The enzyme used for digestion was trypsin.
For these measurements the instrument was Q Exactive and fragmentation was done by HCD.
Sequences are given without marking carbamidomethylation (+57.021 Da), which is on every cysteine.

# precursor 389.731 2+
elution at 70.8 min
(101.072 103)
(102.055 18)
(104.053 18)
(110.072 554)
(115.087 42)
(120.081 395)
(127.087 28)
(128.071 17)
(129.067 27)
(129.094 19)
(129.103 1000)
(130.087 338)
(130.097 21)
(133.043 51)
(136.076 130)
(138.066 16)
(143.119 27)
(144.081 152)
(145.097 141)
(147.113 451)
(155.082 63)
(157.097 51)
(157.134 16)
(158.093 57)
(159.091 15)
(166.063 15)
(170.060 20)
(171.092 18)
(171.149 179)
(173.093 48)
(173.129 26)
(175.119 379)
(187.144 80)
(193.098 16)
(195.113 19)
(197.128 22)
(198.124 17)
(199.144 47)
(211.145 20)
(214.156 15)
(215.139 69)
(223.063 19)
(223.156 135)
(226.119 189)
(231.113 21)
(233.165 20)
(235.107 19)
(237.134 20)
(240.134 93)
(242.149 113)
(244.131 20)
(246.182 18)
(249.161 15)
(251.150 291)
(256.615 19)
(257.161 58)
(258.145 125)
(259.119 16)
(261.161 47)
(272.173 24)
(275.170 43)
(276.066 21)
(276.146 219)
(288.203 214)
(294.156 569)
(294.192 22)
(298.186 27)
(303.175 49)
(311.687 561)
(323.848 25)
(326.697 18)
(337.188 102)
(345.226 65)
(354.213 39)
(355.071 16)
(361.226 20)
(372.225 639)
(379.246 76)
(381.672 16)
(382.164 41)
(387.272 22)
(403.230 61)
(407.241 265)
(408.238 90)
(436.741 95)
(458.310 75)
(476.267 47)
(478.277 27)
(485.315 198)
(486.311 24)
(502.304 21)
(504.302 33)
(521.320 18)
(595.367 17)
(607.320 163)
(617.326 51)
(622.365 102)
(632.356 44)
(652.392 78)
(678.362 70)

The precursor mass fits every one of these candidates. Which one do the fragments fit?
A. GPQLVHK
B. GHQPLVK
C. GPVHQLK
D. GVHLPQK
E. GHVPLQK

Which one? D, GVHLPQK.

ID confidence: 0.99
What each peak is: 129.103 -> a2; 372.225 -> y3; 294.156 -> b3; 311.687 -> y5²⁺; 110.072 -> imm(H); 147.113 -> y1; 130.087 -> y1-NH3; 251.150 -> int(HL); 407.241 -> b4; 276.146 -> b3-H2O; 485.315 -> y4; 226.119 -> int(PQ); 223.156 -> int(HL-CO); 258.145 -> y2-NH3; 101.072 -> imm(Q); 622.365 -> y5; 379.246 -> a4; 257.161 -> y2-H2O; 157.097 -> b2; 303.175 -> y5-NH3²⁺; 632.356 -> b6; 275.170 -> y2; 354.213 -> y3-H2O; 504.302 -> b5; 361.226 -> y6²⁺; 211.145 -> int(LP); 237.134 -> int(VH); 198.124 -> int(PQ-CO)